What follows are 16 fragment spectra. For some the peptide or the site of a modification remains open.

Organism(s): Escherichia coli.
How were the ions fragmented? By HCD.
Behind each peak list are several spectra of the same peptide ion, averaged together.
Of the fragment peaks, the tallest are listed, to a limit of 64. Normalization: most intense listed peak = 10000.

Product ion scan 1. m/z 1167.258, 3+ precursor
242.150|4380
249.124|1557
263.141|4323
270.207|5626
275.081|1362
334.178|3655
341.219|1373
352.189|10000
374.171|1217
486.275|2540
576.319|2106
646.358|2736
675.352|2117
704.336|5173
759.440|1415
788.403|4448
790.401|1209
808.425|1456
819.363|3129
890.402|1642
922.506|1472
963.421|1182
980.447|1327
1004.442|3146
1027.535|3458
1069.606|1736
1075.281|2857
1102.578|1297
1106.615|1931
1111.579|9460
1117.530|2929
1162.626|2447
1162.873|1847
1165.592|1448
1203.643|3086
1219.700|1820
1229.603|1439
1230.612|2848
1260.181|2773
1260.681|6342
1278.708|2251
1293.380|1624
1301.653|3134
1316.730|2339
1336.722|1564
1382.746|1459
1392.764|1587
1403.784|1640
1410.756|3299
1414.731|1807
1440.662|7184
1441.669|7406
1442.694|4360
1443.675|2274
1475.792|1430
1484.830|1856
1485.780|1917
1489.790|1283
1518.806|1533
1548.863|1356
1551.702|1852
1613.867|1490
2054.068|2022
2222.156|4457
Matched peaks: y6 (704.336); y7 +N(+0.98) (819.363); y8 +A (890.402); y9 +N (1004.442); y10 +L (1117.530); y11 +L (1230.612); y12 +A (1301.653); y13 +L (1414.731); y14 +A (1485.780); y15 +K (1613.867); y19 (2054.068); y19(2+) (1027.535); y21 +PA (2222.156); y21(2+) (1111.579); y23(2+) +AL (1203.643); y24(2+) +I (1260.181); y25(2+) +I (1316.730); y27(2+) +GM (1410.756); b2 +TF (249.124); y21-H2O(2+) (1102.578); internal-LLN (341.219); y24(2+) 13C (1260.681)
Likeliest peptide: TFN(+0.98)C(+57.02)GVGMIIALPAPEVDKALALLNAN(+0.98)GENAWK
Confidence: high, 98%
Calculated mass: 3498.7527 Da
Order not shown by the fragments: T1-F2, N3-V6, G7-M8, A11-L12, P13-A14, P15-D18, G28-K33

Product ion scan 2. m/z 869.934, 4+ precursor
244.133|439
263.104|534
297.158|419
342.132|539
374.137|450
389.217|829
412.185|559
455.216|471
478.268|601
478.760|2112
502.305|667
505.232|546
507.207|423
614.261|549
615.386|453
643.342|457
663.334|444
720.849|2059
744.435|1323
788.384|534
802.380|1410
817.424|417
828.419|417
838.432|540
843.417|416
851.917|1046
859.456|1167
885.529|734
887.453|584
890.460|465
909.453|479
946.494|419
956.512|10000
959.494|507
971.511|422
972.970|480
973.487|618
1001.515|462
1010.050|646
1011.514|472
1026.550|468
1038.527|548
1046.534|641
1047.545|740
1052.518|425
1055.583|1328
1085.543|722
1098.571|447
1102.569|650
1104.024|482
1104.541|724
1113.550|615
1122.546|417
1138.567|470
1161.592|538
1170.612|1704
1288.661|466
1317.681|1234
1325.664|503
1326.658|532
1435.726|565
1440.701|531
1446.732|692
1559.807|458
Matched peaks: y3 +VDR (389.217); y4 +I (502.305); y5 +L (615.386); y6 +E (744.435); y7 +D (859.456); y9 +VP (1055.583); y10 +D (1170.612); y11 +F (1317.681); y12 +E (1446.732); y13 +L (1559.807); b8 (828.419); b9 +K (956.512); b9(2+) (478.760); b10 +E (1085.543); b13 +AGI (1326.658); b18(2+) (959.494); b11-H2O (1138.567); internal-FD (263.104); internal-PQA (297.158); internal-PDE (342.132); internal-PQAD (412.185); internal-PDEL (455.216); internal-LEFD (505.232); internal-PQADAM (614.261)
Likeliest peptide: TIPQADAMKEAGIN(+0.98)VDYVLEFDVPDELIVDR
Confidence: fairly high, 90%
Calculated mass: 3475.7069 Da
Order not shown by the fragments: T1-M8, A11-I13, N14-V18, V23-P24, V29-R31

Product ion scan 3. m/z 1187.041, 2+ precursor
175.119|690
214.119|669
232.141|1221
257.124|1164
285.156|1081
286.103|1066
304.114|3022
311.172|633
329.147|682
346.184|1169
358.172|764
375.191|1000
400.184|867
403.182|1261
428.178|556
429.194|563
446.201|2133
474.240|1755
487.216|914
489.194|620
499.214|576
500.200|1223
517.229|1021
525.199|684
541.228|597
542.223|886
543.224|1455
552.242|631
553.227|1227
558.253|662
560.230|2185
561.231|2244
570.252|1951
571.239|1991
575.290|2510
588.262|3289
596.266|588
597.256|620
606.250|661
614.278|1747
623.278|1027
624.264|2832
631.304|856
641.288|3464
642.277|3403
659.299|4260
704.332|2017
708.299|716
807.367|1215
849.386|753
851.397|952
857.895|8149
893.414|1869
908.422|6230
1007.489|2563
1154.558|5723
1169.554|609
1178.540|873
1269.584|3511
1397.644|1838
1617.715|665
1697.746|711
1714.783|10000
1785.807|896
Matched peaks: y1 +R (175.119); y2 +G (232.141); y3 +N (346.184); y5 +GA (474.240); y6 +T (575.290); y7 +E (704.332); y8 +F (851.397); y9 +G (908.422); y10 +V (1007.489); y11 +F (1154.558); y12 +N(+0.98) (1269.584); y13 +Q (1397.644); y15 +GY (1617.715); y16 +P (1714.783); y16(2+) (857.895); y17 +A (1785.807); y17(2+) (893.414); b3 +TSD (304.114); b4 +V (403.182); b5 +N (517.229); b6 +A (588.262); b7 +A (659.299); y16-NH3 (1697.746); y16-NH3(2+) (849.386); b3-H2O (286.103); b5-H2O (499.214); b5-NH3 (500.200); b6-H2O (570.252); b6-NH3 (571.239); b7-H2O (641.288); b7-NH3 (642.277); a4 (375.191); a7 (631.304); internal-VN (214.119); internal-NAA (257.124); internal-VNA (285.156); internal-DVN (329.147); internal-DVNA (400.184); internal-PGYQ (446.201); internal-PGYQN(+0.98) (561.231); internal-PGYQN(+0.98)F (708.299)
Likeliest peptide: TSDVNAAPGYQN(+0.98)FVGFETGANGR
Confidence: high, 99%
Calculated mass: 2372.0669 Da
Order not shown by the fragments: T1-D3, G9-Y10, G19-A20

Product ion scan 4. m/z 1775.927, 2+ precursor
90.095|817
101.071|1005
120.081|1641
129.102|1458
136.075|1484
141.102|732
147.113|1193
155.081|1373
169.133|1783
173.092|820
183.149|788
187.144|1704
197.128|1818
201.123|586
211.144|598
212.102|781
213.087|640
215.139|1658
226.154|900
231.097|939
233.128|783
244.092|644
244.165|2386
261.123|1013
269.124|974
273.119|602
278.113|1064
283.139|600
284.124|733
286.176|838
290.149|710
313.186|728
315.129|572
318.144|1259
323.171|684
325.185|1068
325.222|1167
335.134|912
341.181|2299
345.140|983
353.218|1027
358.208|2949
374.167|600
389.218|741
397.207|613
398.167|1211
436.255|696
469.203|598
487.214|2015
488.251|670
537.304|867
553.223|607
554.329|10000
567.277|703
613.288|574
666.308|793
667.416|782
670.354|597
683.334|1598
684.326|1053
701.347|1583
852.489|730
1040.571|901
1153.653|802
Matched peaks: y1 +K (147.113); y2 +P (244.165); y3 +N (358.208); y5 +PV (554.329); y6 +I (667.416); y8 +GQ (852.489); y10 +TS (1040.571); y11 +I (1153.653); b2 +TI (215.139); b3 +A (286.176); b7 (701.347); y1-H2O (129.102); y2-H2O (226.154); y3-NH3 (341.181); y5-NH3 (537.304); b2-H2O (197.128); b7-H2O (683.334); a2 (187.144); internal-GP (155.081); internal-AT (173.092); internal-IP-CO (183.149); internal-IP (211.144); internal-NP (212.102); internal-TE-H2O (213.087); internal-TE (231.097); internal-PY-CO (233.128); internal-EN (244.092); internal-PY (261.123); internal-SGQ (273.119); internal-NAP (283.139); internal-AAIG (313.186); internal-ENA (315.129); internal-GPY (318.144); internal-TEN (345.140); internal-PAAI (353.218); internal-TSGQ (374.167); internal-PYVQ (488.251); imm(Q) (101.071); imm(Y) (136.075); b7-H2O 13C (684.326)
Likeliest peptide: TIATENAPAAIGPYVQGVDLGN(+0.98)MIITSGQIPVNPK
Confidence: fairly high, 90%
Calculated mass: 3549.8389 Da
Order not shown by the fragments: T1-I2, T4-A7, P8-I24, T26-S27, G28-Q29, P31-V32

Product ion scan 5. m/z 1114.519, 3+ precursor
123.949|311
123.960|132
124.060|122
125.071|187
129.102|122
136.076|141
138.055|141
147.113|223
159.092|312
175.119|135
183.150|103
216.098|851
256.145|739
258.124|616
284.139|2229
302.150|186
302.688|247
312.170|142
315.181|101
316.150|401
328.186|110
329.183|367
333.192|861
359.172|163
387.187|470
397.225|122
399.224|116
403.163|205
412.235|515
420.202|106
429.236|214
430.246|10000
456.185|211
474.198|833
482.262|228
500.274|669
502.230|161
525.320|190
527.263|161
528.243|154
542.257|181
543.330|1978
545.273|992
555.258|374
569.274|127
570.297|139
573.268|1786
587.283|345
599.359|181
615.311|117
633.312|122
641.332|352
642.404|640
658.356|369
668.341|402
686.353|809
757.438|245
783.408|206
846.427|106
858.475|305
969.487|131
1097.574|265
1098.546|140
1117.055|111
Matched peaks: y1 +R (175.119); y3 +MN (420.202); y5 +NV (633.312); b2 +TN (216.098); b3 +L (329.183); imm(Y) (136.076)
Likeliest peptide: TNLAGLM(+15.99)DGYFHHEASIEGGQHLN(+0.98)VNVMNR
Confidence: low, 45%
Close rivals: TNLAGLM(+15.99)DGYFHHEASIEGGQHLNVN(+0.98)VMNR (very low, 5%); TN(+0.98)LAGLM(+15.99)DGYFHHEASIEGGQHLNVNVMNR (very low, 5%)
The site of the modification is ambiguous.

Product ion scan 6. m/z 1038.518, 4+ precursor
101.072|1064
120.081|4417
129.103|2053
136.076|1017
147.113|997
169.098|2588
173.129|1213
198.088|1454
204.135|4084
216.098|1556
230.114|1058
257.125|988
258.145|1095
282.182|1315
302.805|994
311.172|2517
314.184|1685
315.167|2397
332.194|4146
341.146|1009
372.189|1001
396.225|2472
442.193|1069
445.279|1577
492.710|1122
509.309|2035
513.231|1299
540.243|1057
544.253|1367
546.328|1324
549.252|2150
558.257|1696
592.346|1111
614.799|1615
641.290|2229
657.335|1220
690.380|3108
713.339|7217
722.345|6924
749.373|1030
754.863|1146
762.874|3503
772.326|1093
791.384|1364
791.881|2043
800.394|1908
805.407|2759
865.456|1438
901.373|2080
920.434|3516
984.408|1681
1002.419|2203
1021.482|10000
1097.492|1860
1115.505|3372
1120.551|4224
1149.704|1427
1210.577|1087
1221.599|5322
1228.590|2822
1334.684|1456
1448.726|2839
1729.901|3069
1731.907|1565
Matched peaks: y1 +K (147.113); y2 +G (204.135); y3 +Q (332.194); y4 +I (445.279); y5 +T (546.328); y7 +GS (690.380); y8 +D (805.407); y9 +D (920.434); y10 +T (1021.482); y11 +V (1120.551); y12 +T (1221.599); y13 +L (1334.684); y14 +N (1448.726); y17 +PAI (1729.901); y17(2+) (865.456); b4 (442.193); b5 +A (513.231); b6 +Q (641.290); b7 +M (772.326); b8 +E (901.373); b9 +T (1002.419); b10 +L (1115.505); b11 +L (1228.590); y1-H2O (129.103); y3-H2O (314.184); y3-NH3 (315.167); b9-H2O (984.408); b10-H2O (1097.492); b11-H2O (1210.577); internal-PA (169.098); internal-QT (230.114); internal-GAQ (257.125); internal-TVG (258.145); internal-PAI (282.182); internal-PNE (341.146); internal-PAIN (396.225); internal-PAINL (509.309); internal-PNEAQ (540.243); imm(Q) (101.072); imm(F) (120.081)
Likeliest peptide: TPNEAQMETLLN(+0.98)TVGFIGAQTGFPAINLTVTDDGSTIQGK
Confidence: fairly high, 85%
Close rivals: TPNEAQMETLLNTVGFIGAQ(+0.98)TGFPAINLTVTDDGSTIQGK (very low, 5%); TPNEAQMETLLNTVGFIGAQTGFPAIN(+0.98)LTVTDDGSTIQGK (very low, 5%)
The site of the modification is ambiguous.
Calculated mass: 4150.0416 Da
Order not shown by the fragments: T1-E4, N12-F23, P24-I26, G34-S35

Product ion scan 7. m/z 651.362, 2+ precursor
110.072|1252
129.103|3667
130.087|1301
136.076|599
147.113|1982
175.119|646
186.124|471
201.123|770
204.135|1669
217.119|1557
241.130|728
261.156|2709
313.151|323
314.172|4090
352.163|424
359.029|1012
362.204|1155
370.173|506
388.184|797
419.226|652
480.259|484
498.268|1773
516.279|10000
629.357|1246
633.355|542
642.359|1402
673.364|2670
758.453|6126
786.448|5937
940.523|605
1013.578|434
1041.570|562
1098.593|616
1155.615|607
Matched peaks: y1 +K (147.113); y2 +G (204.135); y3 +G (261.156); y4 +T (362.204); y5 +G (419.226); y6 +P (516.279); y7 +I (629.357); b6 (673.364); b7 +I (786.448); b9 +PG (940.523); b10 +T (1041.570); b11 +G (1098.593); b12 +G (1155.615); y1-H2O (129.103); y1-NH3 (130.087); y2-H2O (186.124); y6-H2O (498.268); b2-NH3 (241.130); a7 (758.453); a10 (1013.578); precursor-H2O(2+) (642.359); internal-PGTG (313.151); internal-PGTGG (370.173)
Likeliest peptide: TRSTLNIPGTGGK
Confidence: high, 99%
Calculated mass: 1300.7099 Da
Order not shown by the fragments: T1-N6

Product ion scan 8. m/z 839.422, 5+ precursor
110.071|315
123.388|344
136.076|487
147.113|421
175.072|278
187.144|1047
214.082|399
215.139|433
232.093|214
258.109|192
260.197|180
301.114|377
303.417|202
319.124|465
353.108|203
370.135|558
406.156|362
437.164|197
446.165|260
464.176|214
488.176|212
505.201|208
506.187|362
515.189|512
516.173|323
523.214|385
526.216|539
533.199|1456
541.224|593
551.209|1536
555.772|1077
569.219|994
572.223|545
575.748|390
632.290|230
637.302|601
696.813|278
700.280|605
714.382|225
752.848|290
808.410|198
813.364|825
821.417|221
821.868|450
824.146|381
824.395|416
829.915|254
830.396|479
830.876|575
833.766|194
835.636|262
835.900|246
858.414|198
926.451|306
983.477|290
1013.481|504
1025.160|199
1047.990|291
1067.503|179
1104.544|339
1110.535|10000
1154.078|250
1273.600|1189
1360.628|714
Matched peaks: y1 +K (147.113); b2 +TI (215.139); b19(2+) (983.477); b20-H2O(2+) (1047.990); a2 (187.144); imm(H) (110.071)
Likeliest peptide: TIAGEIGSSTM(+15.99)PHKVN(+0.98)PIDFENSEGNLGLSNAVLQHLASK
Confidence: very low, 30%
Close rivals: TIAGEIGSSTM(+15.99)PHKVNPIDFENSEGN(+0.98)LGLSNAVLQHLASK (very low, 10%); TIAGEIGSSTM(+15.99)PHKVNPIDFEN(+0.98)SEGNLGLSNAVLQHLASK (very low, 10%); TIAGEIGSSTM(+15.99)PHKVNPIDFENSEGNLGLSN(+0.98)AVLQHLASK (very low, 10%)
The site of the modification is ambiguous.

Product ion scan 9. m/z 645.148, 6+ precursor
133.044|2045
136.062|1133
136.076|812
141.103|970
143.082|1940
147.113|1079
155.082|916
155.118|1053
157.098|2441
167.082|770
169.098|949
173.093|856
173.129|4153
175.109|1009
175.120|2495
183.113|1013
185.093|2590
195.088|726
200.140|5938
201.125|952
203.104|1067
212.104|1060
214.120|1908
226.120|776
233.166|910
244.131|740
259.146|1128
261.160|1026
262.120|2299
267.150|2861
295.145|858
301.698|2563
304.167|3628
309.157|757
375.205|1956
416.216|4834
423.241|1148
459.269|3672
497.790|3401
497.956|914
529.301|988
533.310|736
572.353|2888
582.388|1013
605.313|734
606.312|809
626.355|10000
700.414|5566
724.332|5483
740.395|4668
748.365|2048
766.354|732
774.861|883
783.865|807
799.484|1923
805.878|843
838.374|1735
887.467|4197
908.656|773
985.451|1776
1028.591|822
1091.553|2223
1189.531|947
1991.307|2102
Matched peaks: y1 +R (175.120); y4 +GQV (459.269); y5 +L (572.353); y6 +Q (700.414); y7 +V (799.484); y9 +QT (1028.591); b2 +TT (203.104); b2-H2O (185.093); a2 (175.109); imm(C(cam)) (133.044)
Likeliest peptide: TTTVNGGTVH(+79.97)FKGEVVNAAC(+57.02)AVDAGSVDQTVQLGQVR
Confidence: low, 60%

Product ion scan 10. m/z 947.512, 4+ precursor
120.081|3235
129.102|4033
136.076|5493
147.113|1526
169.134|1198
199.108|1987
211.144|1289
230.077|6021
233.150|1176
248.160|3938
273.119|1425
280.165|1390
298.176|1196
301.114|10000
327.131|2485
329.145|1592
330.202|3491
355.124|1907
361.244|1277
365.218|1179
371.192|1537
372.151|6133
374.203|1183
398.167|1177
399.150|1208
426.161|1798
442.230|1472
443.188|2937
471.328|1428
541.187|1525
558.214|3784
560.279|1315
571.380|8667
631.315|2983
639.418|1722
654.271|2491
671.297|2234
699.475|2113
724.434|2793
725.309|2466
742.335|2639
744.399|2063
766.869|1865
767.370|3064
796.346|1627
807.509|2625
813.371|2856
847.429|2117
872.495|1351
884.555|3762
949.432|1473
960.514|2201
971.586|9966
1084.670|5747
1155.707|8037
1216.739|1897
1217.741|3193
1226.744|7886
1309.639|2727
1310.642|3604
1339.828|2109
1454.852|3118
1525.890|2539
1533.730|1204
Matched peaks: y1 +K (147.113); y4 +PVK (471.328); y6 +PA (639.418); y8 +PA (807.509); y13 (1216.739); y1-H2O (129.102); imm(F) (120.081)
Likeliest peptide: TN(+0.98)SSSSVLVGPLFGSSAPAPVTVGNTAAPAVAAPAPAPVKK
Confidence: very low, 35%
Close rivals: TNSSSSVLVGPLFGSSAPAPVTVGN(+0.98)TAAPAVAAPAPAPVKK (very low, 25%)
The site of the modification is ambiguous.

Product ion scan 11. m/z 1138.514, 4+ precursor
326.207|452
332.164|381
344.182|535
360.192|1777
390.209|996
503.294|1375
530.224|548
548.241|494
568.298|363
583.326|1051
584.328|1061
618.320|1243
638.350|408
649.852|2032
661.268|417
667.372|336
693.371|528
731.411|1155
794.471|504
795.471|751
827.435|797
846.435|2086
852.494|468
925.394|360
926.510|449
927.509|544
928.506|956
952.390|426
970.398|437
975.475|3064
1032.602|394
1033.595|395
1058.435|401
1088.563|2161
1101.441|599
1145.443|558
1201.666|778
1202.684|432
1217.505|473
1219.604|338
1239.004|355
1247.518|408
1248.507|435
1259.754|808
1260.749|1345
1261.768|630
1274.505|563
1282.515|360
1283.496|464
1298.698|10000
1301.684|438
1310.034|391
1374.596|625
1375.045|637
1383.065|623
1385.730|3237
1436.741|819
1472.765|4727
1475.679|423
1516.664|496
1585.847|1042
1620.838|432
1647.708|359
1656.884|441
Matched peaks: y4 (390.209); y5 +L (503.294); y6 +D (618.320); y7 +I (731.411); y8 +D (846.435); y9 +E (975.475); y10 +L (1088.563); y12 +PL (1298.698); y12(2+) (649.852); y13 +S (1385.730); y13(2+) (693.371); y14 +S (1472.765); y15 +I (1585.847); y16 +A (1656.884); b3 +TVM (332.164); b5 +SE (548.241); b9 (970.398); b10 +M (1101.441); b24(2+) (1239.004); b26(2+) +AA (1310.034); b5-H2O (530.224); b6-H2O (661.268); b9-H2O (952.390); internal-PLLED (568.298)
Likeliest peptide: TVMSEMGYAMMGSGVASGEDRAEEAAEM(+15.99)AISSPLLEDIDLSGAR
Confidence: medium, 70%
Close rivals: TVMSEMGYAMM(+15.99)GSGVASGEDRAEEAAEMAISSPLLEDIDLSGAR (very low, 15%)
The site of the modification is ambiguous.

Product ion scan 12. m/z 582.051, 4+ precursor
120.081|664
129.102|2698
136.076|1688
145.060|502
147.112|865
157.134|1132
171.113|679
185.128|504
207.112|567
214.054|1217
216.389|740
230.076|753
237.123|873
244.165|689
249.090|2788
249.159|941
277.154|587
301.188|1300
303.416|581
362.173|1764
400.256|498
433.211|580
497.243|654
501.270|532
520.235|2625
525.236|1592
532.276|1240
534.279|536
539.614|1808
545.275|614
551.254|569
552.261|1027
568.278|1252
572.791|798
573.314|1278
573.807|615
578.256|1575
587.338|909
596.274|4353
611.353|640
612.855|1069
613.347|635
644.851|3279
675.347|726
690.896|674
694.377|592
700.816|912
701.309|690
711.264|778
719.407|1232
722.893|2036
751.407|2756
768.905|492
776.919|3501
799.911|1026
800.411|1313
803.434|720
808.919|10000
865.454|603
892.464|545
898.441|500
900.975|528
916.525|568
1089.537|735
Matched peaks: y1 +K (147.112); y2 +P (244.165); y3 +G (301.188); y4 +V (400.256); y6 +M(+15.99)Q (675.347); y7 +K (803.434); y8 +L (916.525); y10(2+) +EK (587.338); y11(2+) +D (644.851); y12(2+) +V (694.377); y13(2+) +G (722.893); y14(2+) +G (751.407); y14(3+) (501.270); y15(2+) +N(+0.98) (808.919); y15(3+) (539.614); y16(2+) +I (865.454); y17(2+) +A (900.975); b2 +TM(+15.99) (249.090); b3 +L (362.173); b4 +Y (525.236); b5 +A (596.274); y1-H2O (129.102); y6-CH4SO (611.353); y11-CH4SO(2+) (612.855); y13-CH4SO(2+) (690.896); y14-CH4SO(2+) (719.407); y15-CH4SO(2+) (776.919); y15-H2O(2+) (799.911); y15-NH3(2+) (800.411); y17-NH3(2+) (892.464); b5-CH4SO (532.276); b5-H2O (578.256); a4 (497.243); a5 (568.278); internal-AI-CO (157.134); internal-AI (185.128); internal-N(+0.98)GG (230.076); internal-LY-CO (249.159); internal-LY (277.154); imm(Y) (136.076); y11-CH4SO(2+) 13C (613.347)
Likeliest peptide: TM(+15.99)LYAIN(+0.98)GGVDEKLKM(+15.99)QVGPK
Confidence: high, 99%
Calculated mass: 2324.1756 Da
Order not shown by the fragments: T1-M2, E12-K13, M16-Q17

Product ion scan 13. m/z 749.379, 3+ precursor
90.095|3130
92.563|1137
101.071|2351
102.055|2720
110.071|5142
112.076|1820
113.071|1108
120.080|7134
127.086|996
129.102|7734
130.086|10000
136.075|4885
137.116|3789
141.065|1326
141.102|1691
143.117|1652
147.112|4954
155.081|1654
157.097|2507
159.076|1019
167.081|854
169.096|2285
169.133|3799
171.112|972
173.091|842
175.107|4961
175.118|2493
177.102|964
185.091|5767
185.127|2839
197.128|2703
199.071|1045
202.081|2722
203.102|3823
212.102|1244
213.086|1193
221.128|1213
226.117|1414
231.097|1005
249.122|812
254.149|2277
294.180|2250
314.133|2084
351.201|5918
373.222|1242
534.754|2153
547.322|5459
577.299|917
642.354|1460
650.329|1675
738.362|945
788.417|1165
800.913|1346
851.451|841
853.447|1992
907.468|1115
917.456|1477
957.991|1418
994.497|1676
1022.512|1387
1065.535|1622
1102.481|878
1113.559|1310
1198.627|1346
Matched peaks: y1 +K (147.112); y2 +F (294.180); y3 +G (351.201); y5 +PV (547.322); y6 +C (650.329); y9 +GLS (907.468); y10 +S (994.497); y11 +A (1065.535); y15(2+) (800.913); y18(2+) +SQV (957.991); y19(2+) +E (1022.512); b2 +TT (203.102); b9(2+) (534.754); y1-H2O (129.102); y1-NH3 (130.086); b2-H2O (185.091); b3-H2O (314.133); a2 (175.107); internal-AS-H2O (141.065); internal-GL-CO (143.117); internal-VG (157.097); internal-AS (159.076); internal-PV-CO (169.133); internal-GL (171.112); internal-LA (185.127); internal-PV (197.128); internal-TE-H2O (213.086); internal-TE (231.097); internal-PVG (254.149); imm(Q) (101.071); imm(E) (102.055); imm(H) (110.071); imm(F) (120.080)
Likeliest peptide: TTESQVHRELASGLSCPVGFK
Confidence: high, 99%
Calculated mass: 2245.1161 Da
Order not shown by the fragments: S4-V6, H7-E9, G13-S15, P17-V18

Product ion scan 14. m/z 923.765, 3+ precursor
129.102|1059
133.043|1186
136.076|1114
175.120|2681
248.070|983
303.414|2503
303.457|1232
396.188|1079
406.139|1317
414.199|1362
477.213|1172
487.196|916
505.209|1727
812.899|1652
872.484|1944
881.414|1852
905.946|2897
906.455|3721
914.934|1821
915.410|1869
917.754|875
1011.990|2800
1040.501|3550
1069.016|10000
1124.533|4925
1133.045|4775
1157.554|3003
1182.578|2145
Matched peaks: y1 +R (175.120); y6 (872.484); y12(2+) (812.899); y14(2+) +SV (905.946); y16(2+) +PD (1011.990); y17(2+) +G (1040.501); y18(2+) +G (1069.016); y19(2+) +Q (1133.045); y20(2+) +V (1182.578); b4 (406.139); b5 +V (505.209); y19-NH3(2+) (1124.533); b5-H2O (487.196); a5 (477.213); precursor-H2O(3+) (917.754); internal-SC(+57.02) (248.070); imm(C(cam)) (133.043); imm(Y) (136.076); y14(2+) 13C (906.455)
Likeliest peptide: TGSC(+57.02)VQGGPDSVAQQFYDYRIQHR
Confidence: fairly high, 90%
Calculated mass: 2768.2725 Da
Order not shown by the fragments: T1-C4, P9-D10, S11-V12, A13-D18, Y19-H23

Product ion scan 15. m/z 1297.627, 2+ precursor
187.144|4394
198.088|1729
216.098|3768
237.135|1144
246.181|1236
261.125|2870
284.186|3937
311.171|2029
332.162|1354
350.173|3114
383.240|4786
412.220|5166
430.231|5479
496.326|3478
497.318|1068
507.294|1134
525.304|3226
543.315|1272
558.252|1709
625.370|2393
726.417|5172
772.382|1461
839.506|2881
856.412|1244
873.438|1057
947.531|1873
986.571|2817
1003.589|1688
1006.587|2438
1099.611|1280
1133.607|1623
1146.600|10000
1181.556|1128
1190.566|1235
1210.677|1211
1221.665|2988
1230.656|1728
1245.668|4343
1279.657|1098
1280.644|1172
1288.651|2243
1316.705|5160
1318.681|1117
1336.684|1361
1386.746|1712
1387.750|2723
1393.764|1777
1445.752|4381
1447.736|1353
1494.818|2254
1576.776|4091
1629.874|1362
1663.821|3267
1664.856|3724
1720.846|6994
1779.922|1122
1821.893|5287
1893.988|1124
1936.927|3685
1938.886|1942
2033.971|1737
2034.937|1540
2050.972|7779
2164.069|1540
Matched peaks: y2 +VK (246.181); y3 +H (383.240); y4 +L (496.326); y5 +E (625.370); y6 +T (726.417); y7 +L (839.506); y8 +F (986.571); y9 +C(+57.02) (1146.600); y10 +V (1245.668); y11 +A (1316.705); y12 +E (1445.752); y13 +M (1576.776); y14 +S (1663.821); y15 +G (1720.846); y16 +T (1821.893); y17 +D (1936.927); y21(2+) (1190.566); b4 (430.231); b5 +L (543.315); y18-NH3 (2034.937); y21-H2O(2+) (1181.556); b3-H2O (311.171); b4-H2O (412.220); b5-H2O (525.304); b8-H2O (856.412); a2 (187.144); internal-NT-H2O (198.088); internal-NT (216.098); internal-HV (237.135)
Likeliest peptide: TINTLN(+0.98)DTGSMEAVC(+57.02)FLTELHVK
Confidence: high, 99%
Calculated mass: 2593.2404 Da
Order not shown by the fragments: T1-I2, N3-T4, V22-K23

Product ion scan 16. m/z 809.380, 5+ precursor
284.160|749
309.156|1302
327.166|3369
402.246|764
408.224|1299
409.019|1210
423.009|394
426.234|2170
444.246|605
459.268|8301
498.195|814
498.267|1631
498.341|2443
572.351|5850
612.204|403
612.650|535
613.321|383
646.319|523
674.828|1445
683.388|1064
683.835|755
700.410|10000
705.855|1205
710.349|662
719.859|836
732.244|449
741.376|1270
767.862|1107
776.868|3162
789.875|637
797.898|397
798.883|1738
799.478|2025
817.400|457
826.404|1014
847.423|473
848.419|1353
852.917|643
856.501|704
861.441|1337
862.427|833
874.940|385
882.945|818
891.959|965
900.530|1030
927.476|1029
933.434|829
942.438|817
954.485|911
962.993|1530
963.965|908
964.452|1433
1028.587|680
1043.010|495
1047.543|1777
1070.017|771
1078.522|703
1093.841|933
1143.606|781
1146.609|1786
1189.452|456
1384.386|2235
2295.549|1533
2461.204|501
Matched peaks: y3 +QVR (402.246); y4 +G (459.268); y5 +L (572.351); y6 +Q (700.410); y7 +V (799.478); y8 +T (900.530); y9 +Q (1028.587); y10 +D (1143.606); y6-NH3 (683.388); b8-H3PO4 (710.349)
Likeliest peptide: T(+79.97)PTTVNGGTVH(+79.97)FKGEVVNAAC(+57.02)AVDAGSVDQTVQLGQVR
Confidence: low, 50%
Close rivals: TPTT(+79.97)VNGGTVH(+79.97)FKGEVVNAAC(+57.02)AVDAGSVDQTVQLGQVR (very low, 5%)
The site of the modification is ambiguous.